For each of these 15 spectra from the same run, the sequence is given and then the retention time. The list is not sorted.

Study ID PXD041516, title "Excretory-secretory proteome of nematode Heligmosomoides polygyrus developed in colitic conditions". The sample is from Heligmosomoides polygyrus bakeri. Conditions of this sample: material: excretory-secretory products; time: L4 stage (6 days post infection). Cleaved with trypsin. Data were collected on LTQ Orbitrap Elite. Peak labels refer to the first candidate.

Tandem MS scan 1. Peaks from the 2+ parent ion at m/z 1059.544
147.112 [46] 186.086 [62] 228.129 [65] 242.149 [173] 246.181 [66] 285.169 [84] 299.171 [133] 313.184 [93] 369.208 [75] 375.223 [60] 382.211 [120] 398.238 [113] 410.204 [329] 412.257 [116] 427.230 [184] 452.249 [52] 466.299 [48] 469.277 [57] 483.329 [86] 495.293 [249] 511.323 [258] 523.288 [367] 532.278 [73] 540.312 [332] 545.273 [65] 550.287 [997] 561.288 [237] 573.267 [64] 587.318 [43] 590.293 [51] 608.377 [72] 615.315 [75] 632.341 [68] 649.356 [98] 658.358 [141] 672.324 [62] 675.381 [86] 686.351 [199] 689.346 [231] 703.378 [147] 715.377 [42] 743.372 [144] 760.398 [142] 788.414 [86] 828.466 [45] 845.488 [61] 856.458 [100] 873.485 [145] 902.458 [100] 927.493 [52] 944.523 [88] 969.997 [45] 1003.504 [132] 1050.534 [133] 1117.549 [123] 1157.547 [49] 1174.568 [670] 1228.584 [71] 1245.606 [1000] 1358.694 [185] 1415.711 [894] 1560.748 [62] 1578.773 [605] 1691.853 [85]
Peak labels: 147.112 [y1 +K]; 246.181 [y2 +V]; 375.223 [y3 +E]; 561.288 [y5 +GE]; 689.346 [y6 +Q]; 788.414 [y7 +V]; 902.458 [y8 +N]; 1003.504 [y9 +T]; 1117.549 [y10 +N]; 1174.568 [y11 +G]; 1245.606 [y12 +A]; 1358.694 [y13 +I]; 1415.711 [y14 +G]; 1578.773 [y15 +Y]; 1691.853 [y16 +L]; 242.149 [b3 +AGL]; 313.184 [b4 +A]; 427.230 [b5 +N]; 540.312 [b6 +L]; 703.378 [b7 +Y]; 760.398 [b8 +G]; 873.485 [b9 +I]; 944.523 [b10 +A]; 672.324 [y6-NH3]; 1157.547 [y11-NH3]; 1228.584 [y12-NH3]; 410.204 [b5-NH3]; 523.288 [b6-NH3]; 686.351 [b7-NH3]; 743.372 [b8-NH3]; 856.458 [b9-NH3]; 927.493 [b10-NH3]; 675.381 [a7]; 845.488 [a9]; 1050.534 [parent-H2O²⁺]; 186.086 [int(AN)]; 299.171 [int(LAN)]; 412.257 [int(LANL)]
Top candidate: AGLANLYGIAGNTNVQGEEVK
Probability correct: 0.99
RT (min): 101.4

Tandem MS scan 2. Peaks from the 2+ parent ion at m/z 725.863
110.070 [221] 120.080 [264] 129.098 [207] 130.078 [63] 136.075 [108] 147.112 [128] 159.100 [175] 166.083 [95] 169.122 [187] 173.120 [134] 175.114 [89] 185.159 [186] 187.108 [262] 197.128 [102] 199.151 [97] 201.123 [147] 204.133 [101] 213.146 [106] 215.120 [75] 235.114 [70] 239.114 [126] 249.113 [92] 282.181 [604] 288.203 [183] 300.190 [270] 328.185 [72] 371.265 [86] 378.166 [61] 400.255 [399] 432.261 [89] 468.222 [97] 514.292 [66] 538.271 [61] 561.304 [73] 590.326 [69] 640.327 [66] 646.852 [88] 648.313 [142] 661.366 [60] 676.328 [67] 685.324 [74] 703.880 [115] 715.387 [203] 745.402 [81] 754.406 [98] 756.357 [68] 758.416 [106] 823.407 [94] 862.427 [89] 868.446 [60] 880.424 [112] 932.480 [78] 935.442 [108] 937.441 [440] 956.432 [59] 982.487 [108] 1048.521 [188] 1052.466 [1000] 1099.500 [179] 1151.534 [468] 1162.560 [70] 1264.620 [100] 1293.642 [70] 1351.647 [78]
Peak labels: 147.112 [y1 +K]; 432.261 [y3 +WV]; 561.304 [y4 +E]; 676.328 [y5 +D]; 823.407 [y6 +F]; 880.424 [y7 +G]; 937.441 [y8 +G]; 1052.466 [y9 +D]; 1151.534 [y10 +V]; 1264.620 [y11 +L]; 1351.647 [y12 +S]; 187.108 [b2 +VS]; 300.190 [b3 +L]; 514.292 [b5 +VD]; 282.181 [b3-H2O]; 201.123 [int(SL)]; 328.185 [int(LVD)]; 120.080 [immonium F]
Top candidate: VSLVDGGFDEWVK
Probability correct: 0.99
RT (min): 119.4

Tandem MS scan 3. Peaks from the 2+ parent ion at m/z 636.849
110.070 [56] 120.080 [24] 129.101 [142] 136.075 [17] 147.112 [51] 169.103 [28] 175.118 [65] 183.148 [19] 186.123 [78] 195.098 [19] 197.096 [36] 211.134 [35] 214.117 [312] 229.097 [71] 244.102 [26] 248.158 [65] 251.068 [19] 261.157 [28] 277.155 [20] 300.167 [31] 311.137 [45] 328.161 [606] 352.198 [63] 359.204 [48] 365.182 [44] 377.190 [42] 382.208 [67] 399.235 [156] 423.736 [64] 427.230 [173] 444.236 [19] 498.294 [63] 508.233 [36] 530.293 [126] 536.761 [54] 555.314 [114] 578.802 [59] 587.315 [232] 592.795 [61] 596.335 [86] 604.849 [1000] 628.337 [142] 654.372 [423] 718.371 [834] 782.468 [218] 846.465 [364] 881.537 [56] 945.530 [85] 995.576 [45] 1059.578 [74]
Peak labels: 175.118 [y1 +R]; 508.233 [y3 +WM[+15.9949]]; 718.371 [y5 +PI]; 846.465 [y6 +K]; 423.736 [y6²⁺]; 945.530 [y7 +V]; 1059.578 [y8 +N]; 530.293 [y8²⁺]; 587.315 [y9²⁺ +N]; 214.117 [b2 +VN]; 328.161 [b3 +N]; 427.230 [b4 +V]; 444.236 [y3-CH4SO]; 654.372 [y5-CH4SO]; 782.468 [y6-CH4SO]; 881.537 [y7-CH4SO]; 995.576 [y8-CH4SO]; 498.294 [y8-CH4SO²⁺]; 555.314 [y9-CH4SO²⁺]; 578.802 [y9-NH3²⁺]; 311.137 [b3-NH3]; 186.123 [a2]; 300.167 [a3]; 399.235 [a4]; 604.849 [parent-CH4SO²⁺]; 628.337 [parent-NH3²⁺]
Top candidate: VNNVKPIWM[+15.9949]R
Probability correct: 0.99
RT (min): 58.0

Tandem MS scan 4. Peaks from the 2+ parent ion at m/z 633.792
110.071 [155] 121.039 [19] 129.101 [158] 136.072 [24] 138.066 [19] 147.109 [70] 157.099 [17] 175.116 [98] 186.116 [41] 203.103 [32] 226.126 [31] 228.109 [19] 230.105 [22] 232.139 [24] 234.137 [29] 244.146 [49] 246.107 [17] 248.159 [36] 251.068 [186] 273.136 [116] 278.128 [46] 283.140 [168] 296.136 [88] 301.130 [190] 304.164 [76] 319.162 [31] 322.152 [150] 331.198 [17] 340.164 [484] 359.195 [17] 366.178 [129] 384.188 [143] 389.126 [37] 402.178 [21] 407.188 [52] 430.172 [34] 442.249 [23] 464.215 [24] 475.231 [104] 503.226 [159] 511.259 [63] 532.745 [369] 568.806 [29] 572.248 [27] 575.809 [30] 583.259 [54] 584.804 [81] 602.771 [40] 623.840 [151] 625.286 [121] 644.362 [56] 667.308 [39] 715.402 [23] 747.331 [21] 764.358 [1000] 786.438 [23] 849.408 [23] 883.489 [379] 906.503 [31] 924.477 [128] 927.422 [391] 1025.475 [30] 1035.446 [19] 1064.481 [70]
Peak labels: 304.164 [y2 +ER]; 667.308 [y5 +YAE]; 764.358 [y6 +P]; 927.422 [y7 +Y]; 464.215 [y7²⁺]; 1064.481 [y8 +H]; 532.745 [y8²⁺]; 203.103 [b2 +TT]; 340.164 [b3 +H]; 503.226 [b4 +Y]; 747.331 [y6-NH3]; 322.152 [b3-H2O]; 475.231 [a4]; 273.136 [int(HY-CO)]; 301.130 [int(HY)]; 402.178 [int(THY)]; 110.071 [immonium H]
Top candidate: TTHYPYAEER
Probability correct: 0.99
RT (min): 35.2

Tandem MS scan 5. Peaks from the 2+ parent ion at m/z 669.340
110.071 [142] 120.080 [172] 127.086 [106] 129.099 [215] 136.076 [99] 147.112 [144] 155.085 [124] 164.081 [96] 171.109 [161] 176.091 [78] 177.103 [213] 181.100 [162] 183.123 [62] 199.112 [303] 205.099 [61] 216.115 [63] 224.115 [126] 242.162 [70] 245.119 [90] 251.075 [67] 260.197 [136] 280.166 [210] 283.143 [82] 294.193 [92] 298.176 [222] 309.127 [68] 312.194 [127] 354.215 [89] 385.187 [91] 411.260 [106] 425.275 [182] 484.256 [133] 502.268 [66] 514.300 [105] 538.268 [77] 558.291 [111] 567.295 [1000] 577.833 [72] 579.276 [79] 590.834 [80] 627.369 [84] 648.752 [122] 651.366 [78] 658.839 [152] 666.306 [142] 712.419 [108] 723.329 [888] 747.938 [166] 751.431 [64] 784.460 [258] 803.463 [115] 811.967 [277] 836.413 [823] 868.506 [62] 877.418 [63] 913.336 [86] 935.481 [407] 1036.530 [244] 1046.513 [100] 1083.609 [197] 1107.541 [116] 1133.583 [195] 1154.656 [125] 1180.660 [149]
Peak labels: 147.112 [y1 +K]; 579.276 [y6]; 666.306 [y7 +S]; 723.329 [y8 +G]; 836.413 [y9 +L]; 935.481 [y10 +V]; 1036.530 [y11 +T]; 1133.583 [y12 +P]; 567.295 [y12²⁺]; 205.099 [b2 +GF]; 502.268 [b5 +PTV]; 558.291 [y12-H2O²⁺]; 385.187 [b4-H2O]; 484.256 [b5-H2O]; 177.103 [a2]; 280.166 [int(PTV-H2O)]; 298.176 [int(PTV)]; 411.260 [int(PTVL)]; 120.080 [immonium F]
Top candidate: GFPTVLGSSSNGSK
Probability correct: 0.99
RT (min): 74.3

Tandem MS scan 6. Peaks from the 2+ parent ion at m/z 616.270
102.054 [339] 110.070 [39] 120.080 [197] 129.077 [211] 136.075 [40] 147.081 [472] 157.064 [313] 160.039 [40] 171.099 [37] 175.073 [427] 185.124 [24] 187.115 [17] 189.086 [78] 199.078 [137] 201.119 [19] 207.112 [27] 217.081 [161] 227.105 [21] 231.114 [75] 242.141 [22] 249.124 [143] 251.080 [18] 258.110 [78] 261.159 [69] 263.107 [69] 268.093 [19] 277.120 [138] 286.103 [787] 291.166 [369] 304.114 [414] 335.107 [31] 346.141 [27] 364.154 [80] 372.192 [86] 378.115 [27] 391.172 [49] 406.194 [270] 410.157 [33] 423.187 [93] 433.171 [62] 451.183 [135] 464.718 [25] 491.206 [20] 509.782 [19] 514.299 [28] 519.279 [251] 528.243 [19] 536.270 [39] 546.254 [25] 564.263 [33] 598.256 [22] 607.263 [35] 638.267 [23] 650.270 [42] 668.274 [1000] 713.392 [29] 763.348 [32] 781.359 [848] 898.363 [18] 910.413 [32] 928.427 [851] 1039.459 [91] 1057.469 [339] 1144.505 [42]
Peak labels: 291.166 [y3 +GSK]; 406.194 [y4 +D]; 519.279 [y5 +L]; 668.274 [y6 +C[+45.9877]]; 781.359 [y7 +L]; 928.427 [y8 +F]; 464.718 [y8²⁺]; 1057.469 [y9 +E]; 1144.505 [y10 +S]; 175.073 [b2 +SS]; 304.114 [b3 +E]; 451.183 [b4 +F]; 564.263 [b5 +L]; 650.270 [y6-H2O]; 763.348 [y7-H2O]; 910.413 [y8-H2O]; 1039.459 [y9-H2O]; 286.103 [b3-H2O]; 433.171 [b4-H2O]; 546.254 [b5-H2O]; 423.187 [a4]; 536.270 [a5]; 607.263 [parent-H2O²⁺]; 189.086 [int(SE-CO)]; 217.081 [int(SE)]; 249.124 [int(EF-CO)]; 261.159 [int(FL)]; 277.120 [int(EF)]; 378.115 [int(C[+45.9877]LD)]; 410.157 [int(FLC[+45.9877])]; 102.054 [immonium E]; 120.080 [immonium F]
Top candidate: SSEFLC[+45.9877]LDGSK
Probability correct: 0.99
RT (min): 99.3

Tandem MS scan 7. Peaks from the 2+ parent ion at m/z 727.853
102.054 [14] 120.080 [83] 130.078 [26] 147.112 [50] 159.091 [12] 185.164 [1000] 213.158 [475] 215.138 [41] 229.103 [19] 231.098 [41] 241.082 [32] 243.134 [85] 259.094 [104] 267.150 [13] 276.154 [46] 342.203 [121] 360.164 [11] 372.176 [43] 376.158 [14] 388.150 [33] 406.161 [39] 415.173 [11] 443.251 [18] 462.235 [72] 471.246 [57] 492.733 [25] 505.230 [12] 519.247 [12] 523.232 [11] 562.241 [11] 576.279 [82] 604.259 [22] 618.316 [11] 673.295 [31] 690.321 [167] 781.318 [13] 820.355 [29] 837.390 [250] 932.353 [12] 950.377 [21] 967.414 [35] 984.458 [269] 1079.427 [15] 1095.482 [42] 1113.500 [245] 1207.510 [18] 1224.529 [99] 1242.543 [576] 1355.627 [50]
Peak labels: 147.112 [y1 +K]; 276.154 [y2 +E]; 462.235 [y3 +W]; 576.279 [y4 +N]; 690.321 [y5 +N]; 837.390 [y6 +F]; 984.458 [y7 +F]; 492.733 [y7²⁺]; 1113.500 [y8 +E]; 1242.543 [y9 +E]; 1355.627 [y10 +I]; 213.158 [b2 +VI]; 342.203 [b3 +E]; 471.246 [b4 +E]; 618.316 [b5 +F]; 673.295 [y5-NH3]; 820.355 [y6-NH3]; 1095.482 [y8-H2O]; 1224.529 [y9-H2O]; 185.164 [a2]; 443.251 [a4]; 215.138 [int(IE-CO)]; 231.098 [int(EE-CO)]; 241.082 [int(EE-H2O)]; 243.134 [int(IE)]; 259.094 [int(EE)]; 372.176 [int(IEE)]; 388.150 [int(EEF-H2O)]; 406.161 [int(EEF)]; 415.173 [int(NNW)]; 519.247 [int(IEEF)]; 523.232 [int(FFNN)]; 562.241 [int(FNNW)]; 102.054 [immonium E]; 120.080 [immonium F]; 159.091 [immonium W]
Top candidate: VIEEFFNNWEK
Probability correct: 0.99
RT (min): 111.8

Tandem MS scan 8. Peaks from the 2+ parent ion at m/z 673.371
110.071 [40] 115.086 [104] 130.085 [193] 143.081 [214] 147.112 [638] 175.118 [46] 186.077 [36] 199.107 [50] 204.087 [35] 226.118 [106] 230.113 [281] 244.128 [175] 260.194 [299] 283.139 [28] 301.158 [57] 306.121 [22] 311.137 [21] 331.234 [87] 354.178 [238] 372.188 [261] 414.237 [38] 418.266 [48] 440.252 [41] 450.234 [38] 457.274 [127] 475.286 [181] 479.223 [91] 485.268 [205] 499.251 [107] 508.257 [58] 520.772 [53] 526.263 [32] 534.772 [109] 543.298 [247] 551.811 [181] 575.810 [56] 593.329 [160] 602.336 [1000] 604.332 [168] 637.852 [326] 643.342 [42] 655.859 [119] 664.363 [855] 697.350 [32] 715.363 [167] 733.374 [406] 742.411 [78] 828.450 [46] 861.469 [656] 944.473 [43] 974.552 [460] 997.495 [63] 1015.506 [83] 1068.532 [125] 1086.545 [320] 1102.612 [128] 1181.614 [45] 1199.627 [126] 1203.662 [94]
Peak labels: 147.112 [y1 +K]; 260.194 [y2 +I]; 331.234 [y3 +A]; 418.266 [y4 +S]; 475.286 [y5 +G]; 604.332 [y6 +E]; 733.374 [y7 +E]; 861.469 [y8 +K]; 974.552 [y9 +L]; 1102.612 [y10 +Q]; 551.811 [y10²⁺]; 1203.662 [y11 +T]; 602.336 [y11²⁺]; 637.852 [y12²⁺ +A]; 143.081 [b2 +AA]; 244.128 [b3 +T]; 372.188 [b4 +Q]; 485.268 [b5 +L]; 742.411 [b7 +KE]; 1015.506 [b10 +EGS]; 508.257 [b10²⁺]; 1086.545 [b11 +A]; 1199.627 [b12 +I]; 130.085 [y1-NH3]; 457.274 [y5-H2O]; 715.363 [y7-H2O]; 543.298 [y10-NH3²⁺]; 593.329 [y11-H2O²⁺]; 226.118 [b3-H2O]; 354.178 [b4-H2O]; 997.495 [b10-H2O]; 499.251 [b10-H2O²⁺]; 1068.532 [b11-H2O]; 534.772 [b11-H2O²⁺]; 1181.614 [b12-H2O]; 115.086 [a2]; 664.363 [parent-H2O²⁺]; 230.113 [int(TQ)]; 414.237 [int(ATQL)]
Top candidate: AATQLKEEGSAIK
Probability correct: 0.99
RT (min): 37.5

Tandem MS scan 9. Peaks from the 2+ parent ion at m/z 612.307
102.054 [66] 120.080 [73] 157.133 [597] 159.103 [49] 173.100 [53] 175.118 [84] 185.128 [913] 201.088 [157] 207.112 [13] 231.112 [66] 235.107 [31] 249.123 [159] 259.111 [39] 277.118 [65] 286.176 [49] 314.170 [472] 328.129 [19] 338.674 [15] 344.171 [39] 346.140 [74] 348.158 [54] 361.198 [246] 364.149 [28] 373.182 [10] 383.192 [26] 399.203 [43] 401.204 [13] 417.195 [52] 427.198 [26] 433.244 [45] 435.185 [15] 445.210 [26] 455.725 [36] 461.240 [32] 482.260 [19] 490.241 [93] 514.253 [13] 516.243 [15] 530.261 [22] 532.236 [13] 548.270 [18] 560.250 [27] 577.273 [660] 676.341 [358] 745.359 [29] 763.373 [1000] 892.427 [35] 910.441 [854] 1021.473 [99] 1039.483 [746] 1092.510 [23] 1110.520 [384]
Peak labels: 175.118 [y1 +R]; 361.198 [y2 +W]; 490.241 [y3 +E]; 577.273 [y4 +S]; 676.341 [y5 +V]; 338.674 [y5²⁺]; 763.373 [y6 +S]; 910.441 [y7 +F]; 455.725 [y7²⁺]; 1039.483 [y8 +E]; 1110.520 [y9 +A]; 185.128 [b2 +LA]; 314.170 [b3 +E]; 461.240 [b4 +F]; 548.270 [b5 +S]; 344.171 [y2-NH3]; 560.250 [y4-NH3]; 745.359 [y6-H2O]; 373.182 [y6-H2O²⁺]; 892.427 [y7-H2O]; 1021.473 [y8-H2O]; 1092.510 [y9-H2O]; 530.261 [b5-H2O]; 157.133 [a2]; 286.176 [a3]; 433.244 [a4]; 201.088 [int(AE)]; 207.112 [int(FS-CO)]; 235.107 [int(FS)]; 249.123 [int(EF-CO)]; 277.118 [int(EF)]; 346.140 [int(EFS-H2O)]; 364.149 [int(EFS)]; 435.185 [int(AEFS)]; 102.054 [immonium E]; 120.080 [immonium F]
Top candidate: LAEFSVSEWR
Probability correct: 0.99
RT (min): 98.3

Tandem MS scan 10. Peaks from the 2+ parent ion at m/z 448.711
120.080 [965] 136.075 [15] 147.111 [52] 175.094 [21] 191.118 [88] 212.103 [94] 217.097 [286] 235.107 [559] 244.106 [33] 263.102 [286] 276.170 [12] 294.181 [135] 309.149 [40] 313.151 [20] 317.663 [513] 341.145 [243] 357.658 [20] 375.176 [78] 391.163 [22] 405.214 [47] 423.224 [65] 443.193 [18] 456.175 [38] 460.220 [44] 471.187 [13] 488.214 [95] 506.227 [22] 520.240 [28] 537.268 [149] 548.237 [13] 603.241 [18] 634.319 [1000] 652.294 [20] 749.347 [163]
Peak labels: 147.111 [y1 +K]; 294.181 [y2 +F]; 423.224 [y3 +E]; 537.268 [y4 +N]; 634.319 [y5 +P]; 317.663 [y5²⁺]; 749.347 [y6 +D]; 375.176 [y6²⁺]; 263.102 [b2 +FD]; 603.241 [b5 +PNE]; 276.170 [y2-H2O]; 405.214 [y3-H2O]; 520.240 [y4-NH3]; 309.149 [y5-NH3²⁺]; 235.107 [a2]; 212.103 [int(PN)]; 341.145 [int(PNE)]; 391.163 [int(NEF)]; 456.175 [int(DPNE)]; 488.214 [int(PNEF)]; 120.080 [immonium F]
Top candidate: FDPNEFK
Probability correct: 0.99
RT (min): 60.9

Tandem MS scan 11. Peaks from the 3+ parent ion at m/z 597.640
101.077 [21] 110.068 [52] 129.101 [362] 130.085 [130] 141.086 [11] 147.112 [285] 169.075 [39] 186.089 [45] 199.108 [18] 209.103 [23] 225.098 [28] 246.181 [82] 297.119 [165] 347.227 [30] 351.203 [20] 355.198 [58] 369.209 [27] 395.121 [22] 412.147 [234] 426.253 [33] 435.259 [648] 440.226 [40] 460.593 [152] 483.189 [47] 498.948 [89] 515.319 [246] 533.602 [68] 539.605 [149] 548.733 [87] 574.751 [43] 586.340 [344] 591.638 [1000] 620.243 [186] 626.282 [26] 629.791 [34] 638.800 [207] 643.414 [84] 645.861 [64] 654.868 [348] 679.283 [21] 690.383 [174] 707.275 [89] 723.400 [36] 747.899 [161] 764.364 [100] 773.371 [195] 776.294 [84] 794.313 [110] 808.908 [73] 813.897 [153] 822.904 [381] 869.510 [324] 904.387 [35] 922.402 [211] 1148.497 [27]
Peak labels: 147.112 [y1 +K]; 246.181 [y2 +V]; 347.227 [y3 +T]; 515.319 [y5 +PA]; 643.414 [y6 +K]; 869.510 [y8 +PE]; 435.259 [y8²⁺]; 586.340 [y11²⁺ +SSK]; 654.868 [y12²⁺ +H]; 690.383 [y13²⁺ +A]; 747.899 [y14²⁺ +D]; 297.119 [b3 +[-17.0265]-QGQ]; 412.147 [b4 +D]; 483.189 [b5 +A]; 620.243 [b6 +H]; 707.275 [b7 +S]; 794.313 [b8 +S]; 922.402 [b9 +K]; 1148.497 [b11 +PE]; 574.751 [b11²⁺]; 638.800 [b12²⁺ +K]; 773.371 [b15²⁺ +PAT]; 822.904 [b16²⁺ +V]; 129.101 [y1-H2O]; 130.085 [y1-NH3]; 426.253 [y8-H2O²⁺]; 645.861 [y12-H2O²⁺]; 395.121 [b4-NH3]; 776.294 [b8-H2O]; 904.387 [b9-H2O]; 629.791 [b12-H2O²⁺]; 764.364 [b15-H2O²⁺]; 813.897 [b16-H2O²⁺]; 679.283 [a7]; 591.638 [parent-H2O³⁺]; 186.089 [int(GQ)]; 209.103 [int(AH)]; 225.098 [int(HS)]; 355.198 [int(KPE)]; 440.226 [int(HSSK)]
Top candidate: [-17.0265]-QGQDAHSSKPEKPATVK
Probability correct: 0.99
RT (min): 26.9

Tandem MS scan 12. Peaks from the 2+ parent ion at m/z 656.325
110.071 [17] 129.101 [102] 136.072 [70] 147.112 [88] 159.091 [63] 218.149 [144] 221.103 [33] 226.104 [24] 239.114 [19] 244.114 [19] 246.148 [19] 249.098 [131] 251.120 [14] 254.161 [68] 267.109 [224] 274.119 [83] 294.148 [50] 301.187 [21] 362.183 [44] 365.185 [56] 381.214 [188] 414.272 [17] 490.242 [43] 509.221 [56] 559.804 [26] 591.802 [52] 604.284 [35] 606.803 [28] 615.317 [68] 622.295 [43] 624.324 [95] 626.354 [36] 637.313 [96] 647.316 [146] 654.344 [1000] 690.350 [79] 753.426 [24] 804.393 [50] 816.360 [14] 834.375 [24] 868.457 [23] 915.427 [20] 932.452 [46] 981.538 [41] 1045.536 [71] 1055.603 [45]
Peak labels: 147.112 [y1 +K]; 294.148 [y2 +M[+15.9949]]; 365.185 [y3 +A]; 690.350 [y6 +PDI]; 804.393 [y7 +N]; 932.452 [y8 +Q]; 1045.536 [y9 +L]; 591.802 [y10²⁺ +H]; 267.109 [b2 +EH]; 622.295 [b5 +LQN]; 834.375 [b7 +PD]; 129.101 [y1-H2O]; 301.187 [y3-CH4SO]; 414.272 [y4-CH4SO]; 626.354 [y6-CH4SO]; 868.457 [y8-CH4SO]; 915.427 [y8-NH3]; 981.538 [y9-CH4SO]; 559.804 [y10-CH4SO²⁺]; 249.098 [b2-H2O]; 362.183 [b3-H2O]; 490.242 [b4-H2O]; 604.284 [b5-H2O]; 816.360 [b7-H2O]; 239.114 [a2]; 624.324 [parent-CH4SO²⁺]; 647.316 [parent-H2O²⁺]; 110.071 [immonium H]
Top candidate: EHLQNPDIAM[+15.9949]K
Probability correct: 0.99
RT (min): 38.0

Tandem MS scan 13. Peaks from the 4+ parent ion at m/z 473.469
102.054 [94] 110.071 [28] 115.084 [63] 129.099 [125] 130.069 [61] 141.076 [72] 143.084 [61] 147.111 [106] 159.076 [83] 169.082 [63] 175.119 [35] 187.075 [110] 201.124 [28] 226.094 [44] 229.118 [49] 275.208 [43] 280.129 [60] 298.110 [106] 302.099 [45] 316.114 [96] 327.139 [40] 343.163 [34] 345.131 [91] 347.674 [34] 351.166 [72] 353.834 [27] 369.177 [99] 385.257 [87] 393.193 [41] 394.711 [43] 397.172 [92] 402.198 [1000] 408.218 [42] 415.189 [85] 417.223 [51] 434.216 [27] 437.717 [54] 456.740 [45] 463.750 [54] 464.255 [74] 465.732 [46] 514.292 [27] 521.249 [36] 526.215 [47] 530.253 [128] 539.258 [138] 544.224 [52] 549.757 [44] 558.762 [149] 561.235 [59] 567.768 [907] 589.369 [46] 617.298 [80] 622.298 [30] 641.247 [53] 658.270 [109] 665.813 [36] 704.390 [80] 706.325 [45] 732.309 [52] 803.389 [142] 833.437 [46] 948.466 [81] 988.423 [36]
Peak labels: 147.111 [y1 +K]; 275.208 [y2 +K]; 589.369 [y5 +ADK]; 704.390 [y6 +D]; 833.437 [y7 +E]; 417.223 [y7²⁺]; 948.466 [y8 +D]; 539.258 [y9²⁺ +E]; 567.768 [y10²⁺ +G]; 617.298 [y11²⁺ +V]; 316.114 [b3 +EGE]; 544.224 [b5 +VE]; 658.270 [b6 +N]; 408.218 [y7-H2O²⁺]; 465.732 [y8-H2O²⁺]; 530.253 [y9-H2O²⁺]; 558.762 [y10-H2O²⁺]; 665.813 [y12-NH3²⁺]; 397.172 [b4-H2O]; 526.215 [b5-H2O]; 641.247 [b6-NH3]; 102.054 [a1]; 159.076 [a2]; 201.124 [int(EV-CO)]; 229.118 [int(EV)]; 302.099 [int(GED)]; 343.163 [int(VEN)]
Top candidate: EGEVENVGEDEDADKKK
Probability correct: 0.99
RT (min): 30.2

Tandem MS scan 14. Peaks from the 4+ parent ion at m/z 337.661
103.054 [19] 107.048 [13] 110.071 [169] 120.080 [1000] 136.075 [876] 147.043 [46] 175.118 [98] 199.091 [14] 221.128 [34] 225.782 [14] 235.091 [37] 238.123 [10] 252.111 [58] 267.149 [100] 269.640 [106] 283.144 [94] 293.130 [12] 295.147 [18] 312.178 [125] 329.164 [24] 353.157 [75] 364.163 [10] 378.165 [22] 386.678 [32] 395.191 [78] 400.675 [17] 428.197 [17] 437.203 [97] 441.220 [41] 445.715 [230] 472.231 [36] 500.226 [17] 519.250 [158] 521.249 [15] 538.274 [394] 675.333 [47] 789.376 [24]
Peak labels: 175.118 [y1 +R]; 312.178 [y2 +H]; 441.220 [y3 +E]; 538.274 [y4 +P]; 269.640 [y4²⁺]; 675.333 [y5 +H]; 225.782 [y5³⁺]; 789.376 [y6 +N]; 395.191 [y6²⁺]; 445.715 [y7²⁺ +T]; 519.250 [y8²⁺ +F]; 521.249 [y4-NH3]; 329.164 [y5-H2O²⁺]; 386.678 [y6-NH3²⁺]; 437.203 [y7-NH3²⁺]; 293.130 [b2-H2O]; 283.144 [a2]; 252.111 [int(NH)]; 353.157 [int(TNH)]; 364.163 [int(HPE)]; 500.226 [int(FTNH)]; 110.071 [immonium H]; 120.080 [immonium F]; 136.075 [immonium Y]
Top candidate: YFFTNHPEHR
Probability correct: 0.99
RT (min): 45.9

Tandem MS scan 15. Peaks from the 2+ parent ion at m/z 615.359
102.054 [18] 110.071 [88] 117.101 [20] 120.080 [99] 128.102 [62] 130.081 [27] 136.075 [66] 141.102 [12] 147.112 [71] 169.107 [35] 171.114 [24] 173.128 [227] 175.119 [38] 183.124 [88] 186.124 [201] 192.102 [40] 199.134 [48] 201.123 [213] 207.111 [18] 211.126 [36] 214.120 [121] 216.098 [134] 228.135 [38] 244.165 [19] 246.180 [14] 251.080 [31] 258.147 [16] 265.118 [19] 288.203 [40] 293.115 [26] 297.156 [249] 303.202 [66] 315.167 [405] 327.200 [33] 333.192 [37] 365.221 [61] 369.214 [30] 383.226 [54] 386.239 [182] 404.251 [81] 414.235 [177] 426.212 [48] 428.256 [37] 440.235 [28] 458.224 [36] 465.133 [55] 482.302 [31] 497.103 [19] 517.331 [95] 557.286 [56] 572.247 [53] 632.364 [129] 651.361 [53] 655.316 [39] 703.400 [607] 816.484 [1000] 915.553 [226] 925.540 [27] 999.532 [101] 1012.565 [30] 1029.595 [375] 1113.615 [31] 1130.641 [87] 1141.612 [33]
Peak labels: 147.112 [y1 +K]; 246.180 [y2 +V]; 303.202 [y3 +G]; 404.251 [y4 +T]; 517.331 [y5 +L]; 632.364 [y6 +D]; 703.400 [y7 +A]; 816.484 [y8 +I]; 915.553 [y9 +V]; 1029.595 [y10 +N]; 1130.641 [y11 +T]; 201.123 [b2 +VT]; 315.167 [b3 +N]; 414.235 [b4 +V]; 386.239 [y4-H2O]; 1012.565 [y10-NH3]; 1113.615 [y11-NH3]; 297.156 [b3-H2O]; 173.128 [a2]; 186.124 [int(NV-CO)]; 214.120 [int(NV)]; 216.098 [int(TN)]; 258.147 [int(TGV)]; 327.200 [int(NVI)]
Top candidate: VTNVIADLTGVK
Probability correct: 0.99
RT (min): 108.9